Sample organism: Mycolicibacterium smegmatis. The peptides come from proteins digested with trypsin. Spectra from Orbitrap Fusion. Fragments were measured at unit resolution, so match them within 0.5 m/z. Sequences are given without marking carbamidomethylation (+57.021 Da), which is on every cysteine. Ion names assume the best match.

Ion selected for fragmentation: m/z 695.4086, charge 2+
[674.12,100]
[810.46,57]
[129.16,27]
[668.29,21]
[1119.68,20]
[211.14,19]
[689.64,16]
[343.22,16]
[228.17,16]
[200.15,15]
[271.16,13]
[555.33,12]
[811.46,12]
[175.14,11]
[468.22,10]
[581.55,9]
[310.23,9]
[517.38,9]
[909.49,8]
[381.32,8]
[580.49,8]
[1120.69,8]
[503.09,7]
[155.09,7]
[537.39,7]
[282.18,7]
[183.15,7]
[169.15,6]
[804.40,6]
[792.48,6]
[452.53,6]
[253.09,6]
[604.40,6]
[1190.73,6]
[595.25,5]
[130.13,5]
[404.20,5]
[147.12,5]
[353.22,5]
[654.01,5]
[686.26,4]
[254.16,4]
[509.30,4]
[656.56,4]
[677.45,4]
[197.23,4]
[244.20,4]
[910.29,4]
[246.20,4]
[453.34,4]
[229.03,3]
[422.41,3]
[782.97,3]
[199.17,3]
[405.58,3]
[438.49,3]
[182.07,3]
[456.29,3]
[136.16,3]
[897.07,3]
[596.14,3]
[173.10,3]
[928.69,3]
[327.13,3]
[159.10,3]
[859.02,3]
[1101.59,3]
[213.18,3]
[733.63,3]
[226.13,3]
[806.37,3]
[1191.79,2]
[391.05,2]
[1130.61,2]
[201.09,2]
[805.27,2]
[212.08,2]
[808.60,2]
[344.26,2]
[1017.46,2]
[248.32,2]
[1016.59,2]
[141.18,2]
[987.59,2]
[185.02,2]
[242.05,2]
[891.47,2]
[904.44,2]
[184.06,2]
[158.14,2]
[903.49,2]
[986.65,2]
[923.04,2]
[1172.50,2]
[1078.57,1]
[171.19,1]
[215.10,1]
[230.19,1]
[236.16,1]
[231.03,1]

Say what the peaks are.
y1-H2O+ at 129.16, y1+ at 147.12, b2-H2O+ at 182.07, b2-NH3+ at 183.15, b2+ at 200.15, y2-H2O+ at 228.17, y2+ at 246.20, b3-H2O+ at 253.09, b3+ at 271.16, y3+ at 343.22, y5-H2O+ at 537.39, y5+ at 555.33, b6+ at 580.49, b7+ at 677.45, y8-H2O+ at 792.48, y8+ at 810.46, y8+ iso1 at 811.46, y9-H2O+ at 891.47, y9+ at 909.49, y11-H2O+ at 1101.59, y11+ at 1119.68, y11+ iso1 at 1120.69, y12+ at 1190.73, y12+ iso1 at 1191.79

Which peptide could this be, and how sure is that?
{"AKAPLVPGTPDPVK": "99%"}

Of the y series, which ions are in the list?
y1, y2, y3, y5, y8, y9, y11 and y12.

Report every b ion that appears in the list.
b2, b3, b6 and b7.

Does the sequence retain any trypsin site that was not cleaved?
1 missed, following K2.

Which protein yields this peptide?
Biotin-dependent acyl-coenzyme A carboxylase alpha3 subunit (accA3, I7G6G9), residues 133 to 146.